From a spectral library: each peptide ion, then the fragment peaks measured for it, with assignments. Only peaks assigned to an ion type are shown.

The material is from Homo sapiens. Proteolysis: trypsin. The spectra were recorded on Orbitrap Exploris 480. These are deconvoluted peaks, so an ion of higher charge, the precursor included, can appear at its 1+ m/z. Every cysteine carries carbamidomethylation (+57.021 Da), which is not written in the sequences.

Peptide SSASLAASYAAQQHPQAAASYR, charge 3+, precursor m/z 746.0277
157.062/4 "b(2)-H2O";
159.077/4 "internal SA";
173.129/10 "internal SL-CO";
175.072/5 "b(2)";
175.120/7 "y(1)";
201.124/9 "internal SL";
228.099/10 "b(3)-H2O";
235.120/4 "internal HP";
246.110/4 "b(3)";
254.152/4 "internal ASL-H2O";
272.164/4 "internal ASL";
315.132/13 "b(4)-H2O";
333.142/7 "b(4)";
418.232/3 "a(5)";
428.218/10 "b(5)-H2O";
446.226/4 "b(5)";
499.254/4 "b(6)-H2O";
517.261/4 "b(6)";
567.290/3 "y(5)";
638.324/3 "y(6)";
863.441/43 "y(8)";
1000.500/23 "y(9)";
1110.548/3 "y(10)-H2O";
1128.560/10 "y(10)";
1239.594/5 "y(11)-NH3";
1256.619/5 "y(11)";
1327.657/26 "y(12)";
1398.694/32 "y(13)";
1561.758/31 "y(14)";
1648.790/69 "y(15)";
1702.803/5 "y(16)-NH3";
1719.828/81 "y(16)";
1772.869/7 "y(17)-H2O";
1790.865/100 "y(17)";
1903.951/24 "y(18)";
1990.980/17 "y(19)";
2062.026/5 "y(20)"
Probability: 0.99